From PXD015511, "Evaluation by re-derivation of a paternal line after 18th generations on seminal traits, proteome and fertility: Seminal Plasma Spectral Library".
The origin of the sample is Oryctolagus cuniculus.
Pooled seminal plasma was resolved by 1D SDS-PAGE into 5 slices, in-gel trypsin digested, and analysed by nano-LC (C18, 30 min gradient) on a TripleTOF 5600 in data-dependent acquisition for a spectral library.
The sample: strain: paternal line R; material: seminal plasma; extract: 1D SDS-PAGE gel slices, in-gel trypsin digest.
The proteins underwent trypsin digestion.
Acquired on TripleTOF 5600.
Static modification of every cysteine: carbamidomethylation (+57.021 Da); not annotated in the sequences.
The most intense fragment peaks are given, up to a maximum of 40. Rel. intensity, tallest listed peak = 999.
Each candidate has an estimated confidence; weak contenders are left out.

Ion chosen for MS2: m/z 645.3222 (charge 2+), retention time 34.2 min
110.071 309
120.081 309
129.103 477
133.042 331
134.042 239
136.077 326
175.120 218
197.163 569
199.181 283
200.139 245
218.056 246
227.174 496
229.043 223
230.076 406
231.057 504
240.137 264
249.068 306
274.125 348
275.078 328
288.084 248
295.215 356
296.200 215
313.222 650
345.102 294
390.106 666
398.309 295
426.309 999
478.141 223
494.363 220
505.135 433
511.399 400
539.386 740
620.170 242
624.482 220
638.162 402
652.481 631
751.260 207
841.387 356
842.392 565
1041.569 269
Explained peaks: 134.042 [y(1) +D] | 249.068 [y(2) +D] | 478.141 [y(5) +GGD] | 638.162 [y(6) +C] | 751.260 [y(7) +L] | 200.139 [b(2) +KA] | 313.222 [b(3) +L] | 426.309 [b(4) +L] | 539.386 [b(5) +L] | 652.481 [b(6) +L] | 1041.569 [b(10)] | 231.057 [y(2)-H2O] | 620.170 [y(6)-H2O] | 295.215 [b(3)-H2O] | 296.200 [b(3)-NH3] | 398.309 [a(4)] | 624.482 [a(6)] | 199.181 [LL-CO internal] | 227.174 [LL internal] | 230.076 [GGD internal] | 275.078 [CGG internal] | 288.084 [GDD internal] | 345.102 [GGDD internal] | 390.106 [CGGD internal] | 133.042 [Imm-C(cam)]
Peptide candidates:
* KALLLLCGGDDD, confident, 99%
Modifications: only the fixed ones | Formula: C54H92N14O20S | Monoisotopic mass: 1288.6333 Da | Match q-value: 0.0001 | Taxon: Oryctolagus cuniculus | Order not shown by the fragments: K1-A2, G8-D10